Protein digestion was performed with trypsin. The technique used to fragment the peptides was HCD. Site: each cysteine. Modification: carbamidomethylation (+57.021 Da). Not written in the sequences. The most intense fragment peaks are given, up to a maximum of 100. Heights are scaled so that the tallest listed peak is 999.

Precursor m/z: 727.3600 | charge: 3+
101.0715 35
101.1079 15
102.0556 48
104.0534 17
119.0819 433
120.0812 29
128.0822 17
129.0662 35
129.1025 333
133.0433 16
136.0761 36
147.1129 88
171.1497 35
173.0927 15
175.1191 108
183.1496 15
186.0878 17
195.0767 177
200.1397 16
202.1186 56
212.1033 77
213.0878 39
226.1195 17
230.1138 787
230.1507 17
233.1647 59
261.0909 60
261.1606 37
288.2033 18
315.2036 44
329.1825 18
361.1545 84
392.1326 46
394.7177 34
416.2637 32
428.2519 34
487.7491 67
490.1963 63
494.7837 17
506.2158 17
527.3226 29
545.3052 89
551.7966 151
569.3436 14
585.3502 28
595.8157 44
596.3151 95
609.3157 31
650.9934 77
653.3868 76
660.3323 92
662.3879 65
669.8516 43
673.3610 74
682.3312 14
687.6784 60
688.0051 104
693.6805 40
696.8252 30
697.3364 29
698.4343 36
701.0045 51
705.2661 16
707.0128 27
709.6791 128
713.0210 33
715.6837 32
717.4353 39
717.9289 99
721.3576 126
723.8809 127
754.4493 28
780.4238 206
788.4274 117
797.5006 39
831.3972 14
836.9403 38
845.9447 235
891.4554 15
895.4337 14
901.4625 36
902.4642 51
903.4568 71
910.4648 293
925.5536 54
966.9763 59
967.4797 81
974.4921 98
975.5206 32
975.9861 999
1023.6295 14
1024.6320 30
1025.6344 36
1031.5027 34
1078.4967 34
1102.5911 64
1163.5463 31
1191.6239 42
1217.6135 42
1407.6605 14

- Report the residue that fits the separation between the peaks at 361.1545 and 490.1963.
  Observed difference: 129.0418. Matching residue: glutamate (E). Residue mass: 129.0426.

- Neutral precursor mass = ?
  Computed: 2179.058 Da. Method: (m/z − 1.00728) × 3.

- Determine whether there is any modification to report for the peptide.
  No.

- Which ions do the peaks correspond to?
  175.1191 = y_1 | 288.2033 = y_2 | 416.2637 = y_3 | 545.3052 = y_4 | 660.3323 = y_5 | 788.4274 = y_6 | 394.7177 = y_6 2+ | 903.4568 = y_7 | 974.4921 = y_8 | 487.7491 = y_8 2+ | 1102.5911 = y_9 | 551.7966 = y_9 2+ | 1217.6135 = y_10 | 609.3157 = y_10 2+ | 673.3610 = y_11 2+ | 723.8809 = y_12 2+ | 780.4238 = y_13 2+ | 845.9447 = y_14 2+ | 910.4648 = y_15 2+ | 975.9861 = y_16 2+ | 650.9934 = y_16 3+ | 693.6805 = y_17 3+ | 230.1138 = b_2 | 361.1545 = b_3 | 490.1963 = b_4 | 1078.4967 = b_9 | 696.8252 = b_12 2+ | 836.9403 = y_14-H2O 2+ | 901.4625 = y_15-H2O 2+ | 966.9763 = y_16-H2O 2+ | 967.4797 = y_16-NH3 2+ | 1031.5027 = y_17-NH3 2+ | 212.1033 = b_2-H2O | 213.0878 = b_2-NH3 | 202.1186 = a_2 | 721.3576 = prec-H2O 3+ | 200.1397 = KA internal | 230.1507 = TK internal | 261.0909 = ME internal | 392.1326 = MEM internal | 101.0715 = Imm-Q | 101.1079 = Imm-K | 102.0556 = Imm-E | 104.0534 = Imm-M

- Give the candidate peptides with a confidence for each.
  TQMEMLTKDKADKDEQIR
Match confidence: 0.99